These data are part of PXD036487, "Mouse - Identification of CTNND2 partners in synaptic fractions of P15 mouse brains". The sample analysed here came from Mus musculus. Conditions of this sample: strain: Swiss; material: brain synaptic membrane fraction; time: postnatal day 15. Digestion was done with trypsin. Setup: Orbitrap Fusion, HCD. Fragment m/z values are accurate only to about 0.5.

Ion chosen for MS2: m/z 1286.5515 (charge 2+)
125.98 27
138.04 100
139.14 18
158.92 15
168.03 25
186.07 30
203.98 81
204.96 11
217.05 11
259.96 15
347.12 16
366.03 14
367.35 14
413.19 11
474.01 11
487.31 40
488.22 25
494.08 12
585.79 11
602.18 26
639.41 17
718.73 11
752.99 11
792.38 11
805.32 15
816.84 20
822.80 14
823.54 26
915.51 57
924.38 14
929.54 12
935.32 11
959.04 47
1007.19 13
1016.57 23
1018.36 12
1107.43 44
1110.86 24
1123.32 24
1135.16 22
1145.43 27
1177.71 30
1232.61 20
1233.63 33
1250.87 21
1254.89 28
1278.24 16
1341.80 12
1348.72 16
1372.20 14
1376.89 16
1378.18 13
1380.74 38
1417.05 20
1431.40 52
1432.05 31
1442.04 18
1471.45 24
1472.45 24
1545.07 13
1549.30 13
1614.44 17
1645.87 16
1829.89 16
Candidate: SSCSEYSPSPSLDSEAETLDGGPTR (prob. 90%)
Modified residues: none; Precursor mass error: -1.3 ppm; Explained intensity: 15%; Cleavages seen: 7 of 24; Organism: Mus musculus; Neutral mass: 2571.088 Da
Interpreted peaks: y5 = 487.31 | y11 = 1145.43 | y6 = 602.18 | y10 = 1016.57 | y12 = 1232.61 | b4-H2O = 347.12 | b3-H2O = 259.96 | y16²⁺ = 822.80 | b10-H2O = 1007.19 | b5 = 494.08 | y4-NH3 = 413.19